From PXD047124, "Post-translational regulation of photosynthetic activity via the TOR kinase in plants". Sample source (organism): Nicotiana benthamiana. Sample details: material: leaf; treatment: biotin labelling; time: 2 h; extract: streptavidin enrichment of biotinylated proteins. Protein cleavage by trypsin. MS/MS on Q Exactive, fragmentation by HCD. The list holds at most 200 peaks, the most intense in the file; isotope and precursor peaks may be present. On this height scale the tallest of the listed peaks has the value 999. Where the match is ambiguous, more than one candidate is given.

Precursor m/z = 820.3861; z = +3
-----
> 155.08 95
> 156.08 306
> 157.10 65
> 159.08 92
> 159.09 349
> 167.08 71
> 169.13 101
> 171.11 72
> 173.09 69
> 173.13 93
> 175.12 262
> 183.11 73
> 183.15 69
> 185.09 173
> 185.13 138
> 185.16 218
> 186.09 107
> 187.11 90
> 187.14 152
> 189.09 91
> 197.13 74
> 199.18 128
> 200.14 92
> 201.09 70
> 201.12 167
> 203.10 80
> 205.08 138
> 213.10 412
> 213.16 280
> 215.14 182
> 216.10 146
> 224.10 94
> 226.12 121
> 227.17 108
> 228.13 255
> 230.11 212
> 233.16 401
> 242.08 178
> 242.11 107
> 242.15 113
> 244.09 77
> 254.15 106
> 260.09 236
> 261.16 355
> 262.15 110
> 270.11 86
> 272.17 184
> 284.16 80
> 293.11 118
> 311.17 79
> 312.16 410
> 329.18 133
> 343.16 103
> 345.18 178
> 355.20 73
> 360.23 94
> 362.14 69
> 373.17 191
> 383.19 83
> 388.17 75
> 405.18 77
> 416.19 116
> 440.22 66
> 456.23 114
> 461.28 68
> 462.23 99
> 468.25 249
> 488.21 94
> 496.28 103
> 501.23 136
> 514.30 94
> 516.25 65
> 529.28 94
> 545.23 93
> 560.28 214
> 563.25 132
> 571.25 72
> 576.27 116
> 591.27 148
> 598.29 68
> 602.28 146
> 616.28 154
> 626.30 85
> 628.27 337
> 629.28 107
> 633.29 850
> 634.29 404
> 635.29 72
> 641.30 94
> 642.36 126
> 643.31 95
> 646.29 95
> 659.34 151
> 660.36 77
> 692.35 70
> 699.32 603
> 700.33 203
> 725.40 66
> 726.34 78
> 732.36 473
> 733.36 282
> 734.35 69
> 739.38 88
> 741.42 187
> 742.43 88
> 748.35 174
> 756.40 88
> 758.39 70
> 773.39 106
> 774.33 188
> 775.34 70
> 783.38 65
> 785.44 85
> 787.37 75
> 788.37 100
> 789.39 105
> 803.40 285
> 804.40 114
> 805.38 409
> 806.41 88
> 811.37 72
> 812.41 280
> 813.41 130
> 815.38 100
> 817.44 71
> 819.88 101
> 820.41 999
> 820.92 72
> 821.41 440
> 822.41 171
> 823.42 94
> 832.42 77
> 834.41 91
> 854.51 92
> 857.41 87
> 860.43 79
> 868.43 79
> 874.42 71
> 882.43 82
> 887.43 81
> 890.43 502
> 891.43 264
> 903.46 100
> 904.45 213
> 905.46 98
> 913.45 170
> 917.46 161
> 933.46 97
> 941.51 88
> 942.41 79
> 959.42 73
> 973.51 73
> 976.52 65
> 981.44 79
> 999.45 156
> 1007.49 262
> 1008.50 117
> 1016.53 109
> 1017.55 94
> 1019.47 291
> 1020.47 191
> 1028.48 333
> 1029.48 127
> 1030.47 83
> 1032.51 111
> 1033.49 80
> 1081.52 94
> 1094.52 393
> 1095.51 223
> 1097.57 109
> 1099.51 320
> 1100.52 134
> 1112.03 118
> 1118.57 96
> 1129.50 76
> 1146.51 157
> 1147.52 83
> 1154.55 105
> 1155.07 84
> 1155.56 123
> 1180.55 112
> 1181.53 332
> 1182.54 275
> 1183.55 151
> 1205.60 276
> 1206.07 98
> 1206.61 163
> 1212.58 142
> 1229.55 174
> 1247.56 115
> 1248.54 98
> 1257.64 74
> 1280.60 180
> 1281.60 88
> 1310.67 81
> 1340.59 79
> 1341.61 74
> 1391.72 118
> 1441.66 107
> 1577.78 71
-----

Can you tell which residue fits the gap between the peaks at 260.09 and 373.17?
Observed 113.08, residue mass 113.08, matched to leucine or isoleucine (L/I).

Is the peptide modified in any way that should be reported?
Yes, report carbamidomethylation on C20.

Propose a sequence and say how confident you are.
DSGLQTGDPAGFTLADTLAC(+57.02)GVVGH - secure

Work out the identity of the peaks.
y1+ = 156.08 | y2+ = 213.10 | int(PAG) = 226.12 | b3-H2O+ = 242.08 | b3+ = 260.09 | int(GDP) = 270.11 | y3+ = 312.16 | a4+ = 345.18 | b4+ = 373.17 | y5+ = 468.25 | b5+ = 501.23 | b6+ = 602.28 | y7+ = 699.32 | b8+ = 774.33 | b8+ M+1 = 775.34 | y8+ = 812.41 | y17-H2O++ = 834.41 | y9+ = 913.45 | b10+ = 942.41 | b11-H2O+ = 981.44 | b11+ = 999.45 | y10+ = 1028.48 | y10+ M+1 = 1029.48 | y11-H2O+ = 1081.52 | y11+ = 1099.51 | b12-NH3+ = 1129.50 | b12+ = 1146.51 | b12+ M+1 = 1147.52 | y12+ = 1212.58 | b13-H2O+ = 1229.55 | b13+ = 1247.56

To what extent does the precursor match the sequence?
The mass error is -2.8 ppm, as the calculated m/z is 820.3884.

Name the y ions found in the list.
y1, y2, y3, y5, y7, y8, y9, y10, y11 and y12.

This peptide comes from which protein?
Photosystem I reaction center subunit psaK, chloroplastic (LOC104235699, A0A1U7XDS8, Nicotiana sylvestris), residues 90 to 114 (other genes whose proteins hold it: 4).

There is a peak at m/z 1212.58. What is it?
The ion y12+ accounts for m/z 1212.58: the last 12 residues (LADTLACGVVGH), charge 1+.